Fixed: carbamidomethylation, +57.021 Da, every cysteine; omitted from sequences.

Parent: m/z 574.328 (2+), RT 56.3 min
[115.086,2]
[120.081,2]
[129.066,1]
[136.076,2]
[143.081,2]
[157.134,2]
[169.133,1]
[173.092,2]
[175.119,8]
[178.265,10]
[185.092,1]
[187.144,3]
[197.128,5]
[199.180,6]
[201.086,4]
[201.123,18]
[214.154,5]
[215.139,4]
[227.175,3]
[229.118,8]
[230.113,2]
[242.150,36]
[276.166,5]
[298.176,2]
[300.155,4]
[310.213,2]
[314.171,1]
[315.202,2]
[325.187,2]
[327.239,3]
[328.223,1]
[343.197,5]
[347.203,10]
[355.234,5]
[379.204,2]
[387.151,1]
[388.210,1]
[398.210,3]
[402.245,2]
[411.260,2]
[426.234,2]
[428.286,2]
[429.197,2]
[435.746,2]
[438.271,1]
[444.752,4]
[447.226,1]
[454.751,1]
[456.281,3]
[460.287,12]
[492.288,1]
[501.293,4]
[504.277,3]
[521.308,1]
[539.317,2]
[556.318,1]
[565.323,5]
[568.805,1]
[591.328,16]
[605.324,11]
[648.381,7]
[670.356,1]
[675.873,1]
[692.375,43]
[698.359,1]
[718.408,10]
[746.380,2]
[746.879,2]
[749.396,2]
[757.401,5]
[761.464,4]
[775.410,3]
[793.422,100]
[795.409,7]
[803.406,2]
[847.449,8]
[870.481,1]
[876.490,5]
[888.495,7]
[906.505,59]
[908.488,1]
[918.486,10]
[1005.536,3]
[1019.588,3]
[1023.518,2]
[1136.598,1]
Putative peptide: GAILTTMLATR
P(correct): 99%
PTMs: none; Formula: C49H90N14O15S; Calculated mass: 1146.6431 Da; Matched intensity: 67%; Bond coverage: 9 of 10; Residues the ladder does not order: G1-A2
Peaks accounted for:
- 175.119: y1
- 276.166: y2
- 347.203: y3
- 460.287: y4
- 591.328: y5
- 692.375: y6
- 793.422: y7
- 906.505: y8
- 1019.588: y9
- 129.066: b2
- 242.150: b3
- 355.234: b4
- 456.281: b5
- 775.410: y7-H2O
- 388.210: y7-H2O^2
- 888.495: y8-H2O
- 444.752: y8-H2O^2
- 501.293: y9-H2O^2
- 438.271: b5-H2O
- 539.317: b6-H2O
- 670.356: b7-H2O
- 214.154: a3
- 327.239: a4
- 428.286: a5
- 565.323: precursor-H2O^2
- 173.092: internal-AT
- 187.144: internal-LT-CO
- 197.128: internal-LT-H2O
- 199.180: internal-IL-CO
- 215.139: internal-LT
- 227.175: internal-IL
- 310.213: internal-ILT-H2O
- 328.223: internal-ILT
- 447.226: internal-LTTM
Another precursor seems to contribute: AAEDLFVNIR (2+), giving b2 143.081, b4 387.151, y3 402.245, y5 648.381, y6 761.464, y7 876.490, y8 1005.536

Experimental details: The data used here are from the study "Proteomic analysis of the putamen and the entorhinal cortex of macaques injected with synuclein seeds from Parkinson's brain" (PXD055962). Recorded for this sample: organism: Papio (baboon). Digestion enzyme: trypsin. How were the spectra acquired? On Orbitrap Fusion Lumos, using HCD.